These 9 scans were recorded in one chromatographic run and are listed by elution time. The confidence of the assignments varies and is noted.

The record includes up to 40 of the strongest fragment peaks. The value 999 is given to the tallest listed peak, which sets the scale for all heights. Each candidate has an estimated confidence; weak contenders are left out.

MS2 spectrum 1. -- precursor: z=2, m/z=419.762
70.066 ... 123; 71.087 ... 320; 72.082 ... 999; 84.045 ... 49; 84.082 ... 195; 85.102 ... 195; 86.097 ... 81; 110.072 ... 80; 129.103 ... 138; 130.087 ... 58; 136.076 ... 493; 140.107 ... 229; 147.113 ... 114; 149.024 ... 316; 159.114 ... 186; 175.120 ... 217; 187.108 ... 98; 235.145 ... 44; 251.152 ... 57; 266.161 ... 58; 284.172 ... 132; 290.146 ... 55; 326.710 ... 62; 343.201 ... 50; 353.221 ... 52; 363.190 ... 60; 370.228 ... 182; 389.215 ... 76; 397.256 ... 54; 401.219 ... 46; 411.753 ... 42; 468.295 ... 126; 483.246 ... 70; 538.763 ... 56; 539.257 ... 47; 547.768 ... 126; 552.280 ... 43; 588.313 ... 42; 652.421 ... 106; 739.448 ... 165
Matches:
- VSK[Propionyl]ALHK | 90%
Marked peaks: 72.082 V immonium, 84.082 K-NH3 immonium, 159.114 a2+, 370.228 y6++, 739.448 y6+, 129.103 y1-H2O+, 284.172 y2+, 468.295 y4+, 147.113 y1+, 652.421 y5+, 187.108 b2+, 86.097 L/I immonium, 110.072 H immonium, 326.710 y5++, 130.087 y1-NH3+, 266.161 y2-H2O+, 251.152 int LH, 397.256 y3+, 353.221 b3-H2O+, 343.201 int SK[Propionyl]A

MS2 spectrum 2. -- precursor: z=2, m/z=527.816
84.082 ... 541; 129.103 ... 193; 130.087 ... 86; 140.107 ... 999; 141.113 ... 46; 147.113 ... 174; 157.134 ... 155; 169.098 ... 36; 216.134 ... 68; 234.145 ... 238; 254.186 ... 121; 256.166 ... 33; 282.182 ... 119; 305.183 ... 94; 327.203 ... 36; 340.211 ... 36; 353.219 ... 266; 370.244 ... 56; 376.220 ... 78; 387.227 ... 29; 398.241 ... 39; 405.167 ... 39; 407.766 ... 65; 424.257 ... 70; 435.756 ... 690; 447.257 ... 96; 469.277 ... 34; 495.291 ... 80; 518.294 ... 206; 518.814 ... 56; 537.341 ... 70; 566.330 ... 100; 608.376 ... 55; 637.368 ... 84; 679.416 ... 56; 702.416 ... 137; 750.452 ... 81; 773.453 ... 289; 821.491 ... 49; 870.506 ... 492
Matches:
- [Propionyl]-KPAK[Propionyl]AAAASK | 75%
- K[Propionyl]PAK[Propionyl]AAAASK | 10%
The fragments leave the site open.
Marked peaks, taking the likeliest candidate: 435.756 y9++, 84.082 K-NH3 immonium, 870.506 y9+, 773.453 y8+, 353.219 b3+, 234.145 y2+, 518.294 y6+, 129.103 y1-H2O+, 147.113 y1+, 157.134 a1+, 702.416 y7+, 254.186 a2+, 282.182 b2+, 566.330 int PAK[Propionyl]AAA, 447.257 y5+, 305.183 y3+, 130.087 y1-NH3+, 750.452 b7+, 495.291 int PAK[Propionyl]AA, 376.220 y4+, 424.257 int PAK[Propionyl]A, 537.341 b4+, 216.134 y2-H2O+, 518.814 p-H2O++, 679.416 b6+, 608.376 b5+, 821.491 b8+, 398.241 int AK[Propionyl]AA, 340.211 b6++, 327.203 int AK[Propionyl]A, 169.098 int PA, 256.166 int AK[Propionyl], 387.227 y8++

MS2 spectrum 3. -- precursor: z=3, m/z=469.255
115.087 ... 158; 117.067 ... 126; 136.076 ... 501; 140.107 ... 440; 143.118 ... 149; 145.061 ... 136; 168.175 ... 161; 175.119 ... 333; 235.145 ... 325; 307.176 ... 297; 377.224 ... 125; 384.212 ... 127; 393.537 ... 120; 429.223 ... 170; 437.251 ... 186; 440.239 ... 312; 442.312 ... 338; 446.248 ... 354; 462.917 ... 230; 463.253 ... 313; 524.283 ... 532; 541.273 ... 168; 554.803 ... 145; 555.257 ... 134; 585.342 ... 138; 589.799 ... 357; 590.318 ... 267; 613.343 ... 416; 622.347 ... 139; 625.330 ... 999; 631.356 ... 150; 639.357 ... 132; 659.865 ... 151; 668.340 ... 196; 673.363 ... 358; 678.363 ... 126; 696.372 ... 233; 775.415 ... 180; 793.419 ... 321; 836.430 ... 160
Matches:
- SGQRK[Propionyl]PATSYVR | 90%
Marked peaks: 625.330 y5+, 524.283 y4+, 136.076 Y immonium, 613.343 b5+, 175.119 y1+, 793.419 y7+, 463.253 p-H2O+++, 307.176 b5++, 696.372 y6+, 437.251 y3+, 775.415 y7-H2O+, 429.223 b4+, 659.865 y11++, 631.356 y10++, 622.347 y10-H2O++, 145.061 b2+, 117.067 a2+, 678.363 y6-H2O+

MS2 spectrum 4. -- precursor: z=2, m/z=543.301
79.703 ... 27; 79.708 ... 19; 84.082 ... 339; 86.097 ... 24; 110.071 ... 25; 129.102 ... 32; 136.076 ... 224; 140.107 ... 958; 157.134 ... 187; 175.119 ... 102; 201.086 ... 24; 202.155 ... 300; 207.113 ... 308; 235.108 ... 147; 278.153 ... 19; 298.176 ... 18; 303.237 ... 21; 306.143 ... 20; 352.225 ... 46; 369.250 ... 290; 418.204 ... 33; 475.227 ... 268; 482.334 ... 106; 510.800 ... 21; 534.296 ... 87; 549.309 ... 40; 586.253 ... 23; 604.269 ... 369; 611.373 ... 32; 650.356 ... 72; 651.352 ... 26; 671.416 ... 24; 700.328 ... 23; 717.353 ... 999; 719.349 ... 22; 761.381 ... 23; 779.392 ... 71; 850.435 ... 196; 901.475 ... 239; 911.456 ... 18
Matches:
- K[Propionyl]K[Propionyl]LEGGGER | 90%
Marked peaks: 717.353 y7+, 604.269 y6+, 369.250 b2+, 475.227 y5+, 901.475 y8+, 157.134 a1+, 482.334 b3+, 175.119 y1+, 534.296 p-H2O++, 352.225 b2-NH3+, 418.204 y4+, 611.373 b4+, 86.097 L/I immonium, 586.253 y6-H2O+, 700.328 y7-NH3+

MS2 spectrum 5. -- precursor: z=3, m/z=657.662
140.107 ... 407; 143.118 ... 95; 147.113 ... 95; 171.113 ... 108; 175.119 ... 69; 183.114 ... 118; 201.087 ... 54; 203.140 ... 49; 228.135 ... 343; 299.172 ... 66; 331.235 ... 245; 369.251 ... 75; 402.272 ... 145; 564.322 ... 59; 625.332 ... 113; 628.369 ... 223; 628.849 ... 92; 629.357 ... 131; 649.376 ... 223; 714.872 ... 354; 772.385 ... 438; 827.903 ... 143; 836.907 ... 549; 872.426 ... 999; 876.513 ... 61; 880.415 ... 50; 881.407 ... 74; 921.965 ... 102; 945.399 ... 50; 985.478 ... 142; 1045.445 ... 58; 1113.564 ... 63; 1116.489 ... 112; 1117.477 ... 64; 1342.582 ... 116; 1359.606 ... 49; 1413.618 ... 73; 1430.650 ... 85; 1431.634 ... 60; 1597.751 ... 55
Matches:
- GAVAEDGDELRTEPEAK[Propionyl]K | 75%
- GAVAEDGDELRTEPEAKK[Propionyl] | 15%
The fragments leave the site open.
Marked peaks, taking the likeliest candidate: 872.426 y15++, 836.907 y14++, 772.385 y13++, 714.872 y12++, 228.135 b3+, 331.235 y2+, 628.369 y5+, 402.272 y3+, 827.903 y14-H2O++, 171.113 int AV, 921.965 y16++, 143.118 int AV-CO, 147.113 y1+, 628.849 y10++, 299.172 b4+, 564.322 y9++, 201.087 int AE

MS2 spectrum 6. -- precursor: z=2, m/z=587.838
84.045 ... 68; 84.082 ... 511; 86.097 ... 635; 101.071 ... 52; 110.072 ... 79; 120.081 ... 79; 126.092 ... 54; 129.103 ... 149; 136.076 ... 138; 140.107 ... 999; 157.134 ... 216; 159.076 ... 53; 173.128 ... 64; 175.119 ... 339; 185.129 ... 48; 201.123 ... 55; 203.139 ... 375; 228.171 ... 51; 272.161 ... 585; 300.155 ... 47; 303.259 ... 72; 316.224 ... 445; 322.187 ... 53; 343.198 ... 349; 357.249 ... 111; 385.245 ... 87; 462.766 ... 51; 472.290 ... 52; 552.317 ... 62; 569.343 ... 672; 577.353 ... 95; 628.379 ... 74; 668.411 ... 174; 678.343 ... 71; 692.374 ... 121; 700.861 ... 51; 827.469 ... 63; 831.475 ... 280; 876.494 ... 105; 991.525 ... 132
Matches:
- TGK[Propionyl]YVPPSLR as its M+1 isotope | 90%
Marked peaks: 569.343 y5+, 86.097 L/I immonium, 343.198 b3+, 175.119 y1+, 831.475 y7+, 668.411 y6+, 136.076 Y immonium, 552.317 y5-NH3+, 159.076 b2+, 472.290 y4+

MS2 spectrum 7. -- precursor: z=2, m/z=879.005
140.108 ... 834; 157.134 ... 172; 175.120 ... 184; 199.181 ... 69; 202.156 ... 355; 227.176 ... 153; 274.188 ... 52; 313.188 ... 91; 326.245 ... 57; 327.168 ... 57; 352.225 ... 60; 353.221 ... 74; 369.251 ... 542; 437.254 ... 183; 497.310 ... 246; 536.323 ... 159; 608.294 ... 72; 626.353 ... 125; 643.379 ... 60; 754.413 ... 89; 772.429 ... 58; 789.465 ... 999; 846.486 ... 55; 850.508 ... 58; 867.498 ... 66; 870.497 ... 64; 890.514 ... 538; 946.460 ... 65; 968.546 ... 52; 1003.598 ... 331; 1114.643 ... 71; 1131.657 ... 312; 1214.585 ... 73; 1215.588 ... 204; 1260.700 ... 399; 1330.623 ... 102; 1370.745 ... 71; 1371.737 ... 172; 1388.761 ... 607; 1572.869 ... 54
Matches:
- K[Propionyl]K[Propionyl]QEQLTPGVVYVR | 85%
Marked peaks: 789.465 y7+, 1388.761 y12+, 369.251 b2+, 890.514 y8+, 1260.700 y11+, 1003.598 y9+, 1131.657 y10+, 497.310 b3+, 175.120 y1+, 437.254 y3+, 1371.737 y12-NH3+, 157.134 a1+, 536.323 y4+, 626.353 b4+, 313.188 int K[Propionyl]Q, 754.413 b5+, 353.221 int PGVV, 1370.745 y12-H2O+, 867.498 b6+, 870.497 p-NH3++, 352.225 b2-NH3+, 1572.869 y13+, 274.188 y2+, 968.546 b7+

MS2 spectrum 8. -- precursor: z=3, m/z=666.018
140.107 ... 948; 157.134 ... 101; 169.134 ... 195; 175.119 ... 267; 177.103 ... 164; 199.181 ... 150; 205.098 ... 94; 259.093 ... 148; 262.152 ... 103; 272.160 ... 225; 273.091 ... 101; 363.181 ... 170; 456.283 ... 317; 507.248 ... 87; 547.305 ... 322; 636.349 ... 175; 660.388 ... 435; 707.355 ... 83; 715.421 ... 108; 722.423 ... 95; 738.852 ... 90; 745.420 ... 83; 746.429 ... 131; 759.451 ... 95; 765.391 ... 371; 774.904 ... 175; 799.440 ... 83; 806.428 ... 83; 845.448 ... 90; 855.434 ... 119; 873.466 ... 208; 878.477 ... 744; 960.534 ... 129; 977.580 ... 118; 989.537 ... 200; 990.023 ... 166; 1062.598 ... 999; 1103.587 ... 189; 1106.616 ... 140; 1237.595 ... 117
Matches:
- EEFRPTIYSNVIK[Propionyl]GMR | 40%
Marked peaks: 660.388 y5+, 547.305 y4+, 175.119 y1+, 363.181 y3+, 259.093 b2+, 960.534 y8+, 855.434 b7-H2O+, 1237.595 b10+, 759.451 y6+

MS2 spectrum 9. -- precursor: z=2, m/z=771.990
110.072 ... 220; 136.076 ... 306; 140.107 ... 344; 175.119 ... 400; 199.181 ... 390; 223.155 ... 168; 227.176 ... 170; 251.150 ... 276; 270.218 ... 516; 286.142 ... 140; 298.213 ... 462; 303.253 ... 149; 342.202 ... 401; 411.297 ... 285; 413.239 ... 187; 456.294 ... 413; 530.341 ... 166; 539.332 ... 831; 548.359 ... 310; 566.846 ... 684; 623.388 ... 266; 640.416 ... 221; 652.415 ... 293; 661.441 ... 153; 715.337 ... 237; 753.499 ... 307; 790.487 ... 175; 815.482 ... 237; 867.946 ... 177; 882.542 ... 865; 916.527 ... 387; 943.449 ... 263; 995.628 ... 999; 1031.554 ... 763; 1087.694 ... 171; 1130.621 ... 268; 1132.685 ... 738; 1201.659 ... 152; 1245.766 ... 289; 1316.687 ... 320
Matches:
- K[Propionyl]LIHLEIK[Propionyl]PAIR | 90%
Marked peaks: 995.628 y8+, 882.542 y7+, 1132.685 y9+, 566.846 y9++, 270.218 a2+, 298.213 b2+, 456.294 y4+, 175.119 y1+, 199.181 int LI-CO, 548.359 b4+, 753.499 y6+, 1245.766 y10+, 411.297 b3+, 251.150 int IH, 623.388 y10++, 640.416 y5+, 110.072 H immonium, 790.487 b6+, 1087.694 b8+, 227.176 int LI, 223.155 int IH-CO, 530.341 b4-H2O+, 661.441 b5+

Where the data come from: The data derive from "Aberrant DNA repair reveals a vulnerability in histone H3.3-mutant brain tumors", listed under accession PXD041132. In terms of species, the sample is from Homo sapiens. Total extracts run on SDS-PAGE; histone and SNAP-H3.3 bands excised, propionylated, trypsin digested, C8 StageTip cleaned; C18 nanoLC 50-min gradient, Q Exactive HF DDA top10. Sample details: strain: U2OS; material: cells (histone gel bands from total extract). The proteins were cleaved with trypsin. Measured on Q Exactive HF (HCD).